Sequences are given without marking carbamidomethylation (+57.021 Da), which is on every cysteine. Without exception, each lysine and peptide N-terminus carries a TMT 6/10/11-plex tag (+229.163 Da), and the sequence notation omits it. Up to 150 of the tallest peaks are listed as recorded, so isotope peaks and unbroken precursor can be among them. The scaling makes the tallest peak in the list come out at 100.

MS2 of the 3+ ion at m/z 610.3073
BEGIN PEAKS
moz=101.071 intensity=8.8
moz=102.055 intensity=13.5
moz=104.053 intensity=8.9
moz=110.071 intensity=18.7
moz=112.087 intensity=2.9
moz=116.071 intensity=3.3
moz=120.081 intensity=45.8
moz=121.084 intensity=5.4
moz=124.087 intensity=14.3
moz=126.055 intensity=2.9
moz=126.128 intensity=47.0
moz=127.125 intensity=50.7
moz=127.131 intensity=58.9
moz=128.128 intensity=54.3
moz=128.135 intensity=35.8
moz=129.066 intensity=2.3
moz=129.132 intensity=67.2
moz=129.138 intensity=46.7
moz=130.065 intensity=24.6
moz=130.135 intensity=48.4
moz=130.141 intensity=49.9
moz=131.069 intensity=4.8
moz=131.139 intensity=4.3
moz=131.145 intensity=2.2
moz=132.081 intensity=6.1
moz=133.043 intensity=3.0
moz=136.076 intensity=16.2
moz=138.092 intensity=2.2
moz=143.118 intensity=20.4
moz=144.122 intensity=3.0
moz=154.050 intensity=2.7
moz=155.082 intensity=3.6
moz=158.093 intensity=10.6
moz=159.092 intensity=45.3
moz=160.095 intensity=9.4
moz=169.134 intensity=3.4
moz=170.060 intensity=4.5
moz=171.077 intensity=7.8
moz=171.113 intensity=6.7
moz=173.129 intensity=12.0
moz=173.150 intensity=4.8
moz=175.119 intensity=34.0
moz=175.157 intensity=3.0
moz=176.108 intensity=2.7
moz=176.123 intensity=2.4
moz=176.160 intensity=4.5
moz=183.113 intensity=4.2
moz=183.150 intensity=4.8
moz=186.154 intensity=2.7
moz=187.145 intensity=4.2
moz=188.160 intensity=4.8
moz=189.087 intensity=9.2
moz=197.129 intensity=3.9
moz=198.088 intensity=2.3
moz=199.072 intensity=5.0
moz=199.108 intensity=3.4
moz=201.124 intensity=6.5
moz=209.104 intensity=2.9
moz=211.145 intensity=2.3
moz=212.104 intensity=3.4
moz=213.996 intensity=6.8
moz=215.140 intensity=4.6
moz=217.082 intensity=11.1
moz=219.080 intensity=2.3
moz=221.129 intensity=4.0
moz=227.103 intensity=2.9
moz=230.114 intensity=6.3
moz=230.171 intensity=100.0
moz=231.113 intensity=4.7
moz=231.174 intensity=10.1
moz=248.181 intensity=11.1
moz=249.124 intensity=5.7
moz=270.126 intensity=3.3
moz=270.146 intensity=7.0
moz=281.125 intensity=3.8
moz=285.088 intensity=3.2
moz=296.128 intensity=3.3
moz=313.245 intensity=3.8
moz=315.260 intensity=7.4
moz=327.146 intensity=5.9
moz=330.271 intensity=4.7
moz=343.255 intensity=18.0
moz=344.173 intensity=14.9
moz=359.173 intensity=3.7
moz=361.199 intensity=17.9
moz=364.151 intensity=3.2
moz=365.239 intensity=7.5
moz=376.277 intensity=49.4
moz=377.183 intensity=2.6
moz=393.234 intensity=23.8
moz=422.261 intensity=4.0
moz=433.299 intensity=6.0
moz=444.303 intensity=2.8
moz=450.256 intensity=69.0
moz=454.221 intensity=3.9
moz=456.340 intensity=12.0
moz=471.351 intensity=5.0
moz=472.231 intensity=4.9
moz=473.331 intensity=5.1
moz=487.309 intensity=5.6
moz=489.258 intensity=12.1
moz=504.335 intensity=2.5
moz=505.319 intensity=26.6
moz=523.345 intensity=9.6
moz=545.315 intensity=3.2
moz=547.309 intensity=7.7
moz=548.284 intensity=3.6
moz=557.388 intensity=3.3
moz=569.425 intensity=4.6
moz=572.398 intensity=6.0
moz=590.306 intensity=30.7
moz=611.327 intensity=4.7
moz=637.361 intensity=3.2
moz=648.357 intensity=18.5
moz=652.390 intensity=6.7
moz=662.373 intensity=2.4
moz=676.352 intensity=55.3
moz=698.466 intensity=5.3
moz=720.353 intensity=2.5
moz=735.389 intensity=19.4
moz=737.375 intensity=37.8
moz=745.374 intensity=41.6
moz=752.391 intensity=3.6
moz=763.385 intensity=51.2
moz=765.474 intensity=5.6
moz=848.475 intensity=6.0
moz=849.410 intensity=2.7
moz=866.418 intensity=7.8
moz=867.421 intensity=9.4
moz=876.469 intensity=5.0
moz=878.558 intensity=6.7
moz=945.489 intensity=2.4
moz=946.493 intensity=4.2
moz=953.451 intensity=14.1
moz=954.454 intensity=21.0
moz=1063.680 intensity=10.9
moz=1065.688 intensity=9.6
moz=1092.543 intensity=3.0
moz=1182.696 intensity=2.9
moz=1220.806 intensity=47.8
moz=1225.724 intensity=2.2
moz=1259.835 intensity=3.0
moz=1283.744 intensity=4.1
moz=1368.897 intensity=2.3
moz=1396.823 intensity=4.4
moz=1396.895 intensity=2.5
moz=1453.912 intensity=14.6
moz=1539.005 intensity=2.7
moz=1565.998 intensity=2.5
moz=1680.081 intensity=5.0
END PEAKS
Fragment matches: [(175.119, "y1 +R"), (361.199, "y2 +W"), (489.258, "y3 +Q"), (590.306, "y4 +T"), (737.375, "y5 +F"), (866.418, "y6 +E"), (953.451, "y7 +S"), (393.234, "b1 +Y"), (450.256, "b2 +G"), (547.309, "b3 +P"), (676.352, "b4 +E"), (763.385, "b5 +S"), (876.469, "b6 +L"), (1092.543, "b8 +SE"), (158.093, "y1-NH3"), (344.173, "y2-NH3"), (472.231, "y3-NH3"), (720.353, "y5-NH3"), (745.374, "b5-H2O"), (945.489, "b7-H2O"), (365.239, "a1"), (422.261, "a2"), (648.357, "a4"), (735.389, "a5"), (848.475, "a6"), (155.082, "GP internal"), (173.129, "SL-CO internal"), (183.113, "SL-H2O internal"), (189.087, "ES-CO internal"), (199.072, "ES-H2O internal"), (199.108, "PE-CO internal"), (201.124, "SL internal"), (212.104, "TQ-H2O internal"), (217.082, "ES internal"), (221.129, "FT-CO internal"), (227.103, "PE internal"), (230.114, "TQ internal"), (231.113, "FT-H2O internal"), (249.124, "FT internal"), (359.173, "FTQ-H2O internal"), (364.151, "SEF internal"), (377.183, "FTQ internal"), (101.071, "immonium Q"), (102.055, "immonium E"), (112.087, "immonium R-NH3"), (120.081, "immonium F"), (136.076, "immonium Y"), (159.092, "immonium W"), (230.171, "cleaved tag"), (126.128, "tag reporter"), (127.125, "tag reporter"), (127.131, "tag reporter"), (128.128, "tag reporter"), (128.135, "tag reporter"), (129.132, "tag reporter"), (129.138, "tag reporter"), (130.135, "tag reporter"), (130.141, "tag reporter"), (131.139, "tag reporter"), (131.145, "tag reporter"), (121.084, "immonium F iso1"), (160.095, "immonium W iso1"), (176.123, "y1 iso1"), (231.174, "cleaved tag iso1")]
Candidate sequences:
#1 YGPESLSEFTQWR [0.99]
Modifications: only the fixed ones; Formula: C81[13C]4H122N19[15N]O25; Residues whose order the peaks leave open: none

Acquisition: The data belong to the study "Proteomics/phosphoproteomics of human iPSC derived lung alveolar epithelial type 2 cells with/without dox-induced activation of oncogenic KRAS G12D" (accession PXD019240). The sample was obtained from Homo sapiens. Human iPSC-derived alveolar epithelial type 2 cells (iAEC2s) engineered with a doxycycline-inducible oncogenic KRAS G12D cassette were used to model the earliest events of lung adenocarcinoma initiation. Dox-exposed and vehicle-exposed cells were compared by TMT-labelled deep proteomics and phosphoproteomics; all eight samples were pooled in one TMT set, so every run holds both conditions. Sample details: strain: iPSC line with NKX2-1 GFP and SFTPC tdTomato reporters; material: iPSC-derived alveolar epithelial type 2 cells; genotype: doxycycline-inducible KRAS G12D in AAVS1; extract: whole proteome; tmt mix: doxycycline vs vehicle. Digestion of the proteins employed trypsin. The mass spectrometer was Q Exactive HF-X. Processing: isotope clusters collapsed and converted to charge 1; other peaks left as measured.